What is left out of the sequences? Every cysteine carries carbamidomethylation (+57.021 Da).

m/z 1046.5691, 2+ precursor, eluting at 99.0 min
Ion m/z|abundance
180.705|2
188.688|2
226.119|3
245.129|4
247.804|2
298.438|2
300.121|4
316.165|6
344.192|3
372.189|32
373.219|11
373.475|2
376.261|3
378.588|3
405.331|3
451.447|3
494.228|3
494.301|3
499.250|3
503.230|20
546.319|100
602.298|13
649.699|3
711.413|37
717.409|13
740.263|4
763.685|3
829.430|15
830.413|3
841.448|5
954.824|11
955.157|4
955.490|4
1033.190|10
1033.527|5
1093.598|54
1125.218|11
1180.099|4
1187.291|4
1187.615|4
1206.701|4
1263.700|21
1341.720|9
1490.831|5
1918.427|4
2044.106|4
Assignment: [Carbamyl]-TNLMVNLGIPLGDPLQPTR (confidence 0.90)
Elemental formula: C91H154N26O28S | Calculated mass: 2091.1147 Da | Precursor error: +4.3 ppm | Matched intensity: 46% | Bond coverage: 8 of 18 | Protein match: Centromere protein C (CENPC, Q03188) | Taxon: Homo sapiens | Observed mass: 2091.124 Da | Order taken from the database: T1-L3, N6-L7, P10-D13, P14-Q16, P17-R19
Labelled peaks:
internal-QP	226.119
a3+	344.192
b3+	372.189
y3+	373.219
b4+	503.230
b5+	602.298
y6+	711.413
b7+	829.430
y10+	1093.598
y11+	1206.701
y12+	1263.700
y14+	1490.831

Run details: Species: Homo sapiens. Recorded for this sample: strain: U2OS; treatment: hydroxyurea; time: 24 h; extract: His10-SUMO-2 conjugate purification (denaturing). Cleaved with trypsin. Note that fragmentation was by HCD.